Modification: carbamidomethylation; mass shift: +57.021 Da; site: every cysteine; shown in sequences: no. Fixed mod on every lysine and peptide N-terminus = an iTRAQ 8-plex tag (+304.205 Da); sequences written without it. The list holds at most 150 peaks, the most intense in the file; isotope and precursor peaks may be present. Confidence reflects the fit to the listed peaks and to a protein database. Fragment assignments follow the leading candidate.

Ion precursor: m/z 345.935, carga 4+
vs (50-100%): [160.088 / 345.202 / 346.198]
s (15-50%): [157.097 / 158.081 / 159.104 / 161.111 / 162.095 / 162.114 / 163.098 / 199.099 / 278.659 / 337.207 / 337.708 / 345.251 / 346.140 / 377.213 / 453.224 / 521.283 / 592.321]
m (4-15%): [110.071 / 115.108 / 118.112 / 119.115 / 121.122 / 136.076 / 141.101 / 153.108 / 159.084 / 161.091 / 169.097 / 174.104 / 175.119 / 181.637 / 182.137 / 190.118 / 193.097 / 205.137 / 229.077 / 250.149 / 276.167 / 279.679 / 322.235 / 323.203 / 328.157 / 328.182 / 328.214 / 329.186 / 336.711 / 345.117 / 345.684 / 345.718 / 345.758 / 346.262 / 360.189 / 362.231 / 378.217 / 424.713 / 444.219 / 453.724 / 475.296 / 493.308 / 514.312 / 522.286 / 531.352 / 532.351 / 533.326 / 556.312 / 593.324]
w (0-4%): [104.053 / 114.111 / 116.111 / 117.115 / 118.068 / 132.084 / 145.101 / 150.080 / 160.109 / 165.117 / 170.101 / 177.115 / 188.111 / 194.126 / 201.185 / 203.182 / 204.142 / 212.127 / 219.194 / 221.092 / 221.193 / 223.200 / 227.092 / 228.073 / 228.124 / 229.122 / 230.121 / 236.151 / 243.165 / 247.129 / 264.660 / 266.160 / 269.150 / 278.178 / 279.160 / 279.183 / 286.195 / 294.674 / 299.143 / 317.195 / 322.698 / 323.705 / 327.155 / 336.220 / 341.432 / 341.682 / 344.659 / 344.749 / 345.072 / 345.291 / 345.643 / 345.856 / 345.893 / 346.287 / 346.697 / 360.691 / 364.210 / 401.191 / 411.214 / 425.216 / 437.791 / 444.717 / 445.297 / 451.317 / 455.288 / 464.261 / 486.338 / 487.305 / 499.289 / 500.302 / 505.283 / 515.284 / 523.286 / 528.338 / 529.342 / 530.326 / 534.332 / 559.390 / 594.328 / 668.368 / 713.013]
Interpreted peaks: 110.071 imm(H), 114.111 tag reporter, 115.108 tag reporter, 116.111 tag reporter, 117.115 tag reporter, 118.112 tag reporter, 119.115 tag reporter, 121.122 tag reporter, 136.076 imm(Y), 175.119 y1, 250.149 b2++, 276.167 y2, 278.659 b3++, 279.160 b3++ 13C, 341.432 precursor-H2O++++, 341.682 precursor-NH3++++, 360.189 b4++, 360.691 b4++ 13C, 362.231 b1, 377.213 y3, 378.217 y3 13C, 424.713 b5++, 425.216 b5++ 13C, 444.219 b6-H2O++, 444.717 b6-H2O++ 13C, 453.224 b6++, 453.724 b6++ 13C, 499.289 b2, 515.284 y5-H2O, 556.312 b3
Sequence: GHGYEGVTTR (99%)
Modifications: only the fixed ones; Calculated mass: 1379.7100 Da; Share of listed intensity explained: 16%; Backbone bonds with an ion: 9 of 9; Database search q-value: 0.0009; Source protein: 60S ribosomal protein L3 (PHATR_13361, B5Y405); Position in protein: 223-232; Order not fixed by the main ion series: none

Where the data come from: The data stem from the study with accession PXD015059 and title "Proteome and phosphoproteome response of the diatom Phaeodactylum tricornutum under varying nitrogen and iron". The sample was sourced from Phaeodactylum tricornutum. The sample: material: cells. Protease: trypsin. Source instrument: LTQ Orbitrap Velos.